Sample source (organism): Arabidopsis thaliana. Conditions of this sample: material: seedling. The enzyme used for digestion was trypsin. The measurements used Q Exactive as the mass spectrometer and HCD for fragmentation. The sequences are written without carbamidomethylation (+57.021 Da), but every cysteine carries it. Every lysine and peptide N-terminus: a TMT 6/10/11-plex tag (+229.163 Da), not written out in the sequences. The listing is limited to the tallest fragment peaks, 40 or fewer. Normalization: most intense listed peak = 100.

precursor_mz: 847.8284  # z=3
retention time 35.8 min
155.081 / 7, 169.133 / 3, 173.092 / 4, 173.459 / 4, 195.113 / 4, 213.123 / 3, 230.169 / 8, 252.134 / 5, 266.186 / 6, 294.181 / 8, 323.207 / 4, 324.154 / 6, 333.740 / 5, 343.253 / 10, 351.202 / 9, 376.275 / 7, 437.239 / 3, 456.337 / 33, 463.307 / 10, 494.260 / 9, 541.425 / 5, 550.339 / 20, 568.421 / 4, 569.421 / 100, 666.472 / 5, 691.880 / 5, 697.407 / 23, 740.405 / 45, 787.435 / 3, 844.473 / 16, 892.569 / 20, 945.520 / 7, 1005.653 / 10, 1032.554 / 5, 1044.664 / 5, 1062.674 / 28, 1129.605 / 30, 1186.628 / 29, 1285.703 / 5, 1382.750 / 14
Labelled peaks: y1 +K (376.28) | y2 +S (463.31) | y3 +S (550.34) | y4 +F (697.41) | y5 +F (844.47) | y6 +T (945.52) | y7 +S (1032.55) | y8 +P (1129.61) | y9 +G (1186.63) | y10 +V (1285.70) | y11 +P (1382.75) | y11^2+ (691.88) | y12^2+ +P (740.41) | b1 +I (343.25) | b2 +I (456.34) | b3 +I (569.42) | b4 +P (666.47) | b6 +PE (892.57) | b7 +L (1005.65) | b8 +G (1062.67) | b8-18 (1044.66) | a3 (541.43) | internal-GP (155.08) | internal-PP (195.11) | internal-GPP (252.13) | internal-PPV (294.18) | internal-PPE (324.15) | internal-GPPV (351.20) | internal-IPPE (437.24) | internal-PPELG (494.26) | cleaved tag (230.17)
Call: IIIPPELGPPVGPSTFFSSK
Chance of being right: 99%
Modified residues: only the fixed ones; Chemical formula: C116[13C]8H195N23[15N]2O31; Stretches of unproven order: P5-E6